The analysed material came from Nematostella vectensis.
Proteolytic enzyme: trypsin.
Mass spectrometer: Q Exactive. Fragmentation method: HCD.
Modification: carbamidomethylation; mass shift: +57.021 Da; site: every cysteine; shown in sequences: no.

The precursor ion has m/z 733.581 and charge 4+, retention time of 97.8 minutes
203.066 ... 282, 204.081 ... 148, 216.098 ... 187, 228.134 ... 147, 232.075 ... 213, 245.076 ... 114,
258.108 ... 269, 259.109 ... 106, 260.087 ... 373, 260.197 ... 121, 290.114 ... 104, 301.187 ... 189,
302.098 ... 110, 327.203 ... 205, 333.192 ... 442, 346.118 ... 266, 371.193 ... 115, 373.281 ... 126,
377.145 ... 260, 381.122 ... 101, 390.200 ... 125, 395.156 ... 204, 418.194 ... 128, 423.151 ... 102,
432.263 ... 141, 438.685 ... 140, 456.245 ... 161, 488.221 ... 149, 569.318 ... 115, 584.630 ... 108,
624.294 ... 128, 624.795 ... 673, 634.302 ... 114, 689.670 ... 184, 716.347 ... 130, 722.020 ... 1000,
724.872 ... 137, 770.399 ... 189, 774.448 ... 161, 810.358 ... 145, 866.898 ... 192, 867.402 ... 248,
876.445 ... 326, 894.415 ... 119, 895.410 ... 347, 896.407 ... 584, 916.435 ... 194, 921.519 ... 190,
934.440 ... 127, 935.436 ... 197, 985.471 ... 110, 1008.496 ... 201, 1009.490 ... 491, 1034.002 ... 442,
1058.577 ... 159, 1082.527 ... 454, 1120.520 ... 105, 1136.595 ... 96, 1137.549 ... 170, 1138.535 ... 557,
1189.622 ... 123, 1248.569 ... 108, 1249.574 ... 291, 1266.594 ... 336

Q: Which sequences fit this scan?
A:
1. SDGYCANPPSMPDHNVMHFTQIVWK	secure, 99%

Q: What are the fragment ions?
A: y2 = 333.192 | y3 = 432.263 | y6 = 774.448 | y7 = 921.519 | y8 = 1058.577 | y9 = 1189.622 | y12++ = 770.399 | y14++ = 876.445 | y14+++ = 584.630 | y16++ = 985.471 | y17++ = 1034.002 | y17+++ = 689.670 | y18++ = 1082.527 | y18+++ = 722.020 | b2 = 203.066 | b3 = 260.087 | b4 = 423.151 | a4 = 395.156 | int(CAN) = 346.118 | int(GYC) = 381.122

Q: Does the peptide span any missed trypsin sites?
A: No missed sites.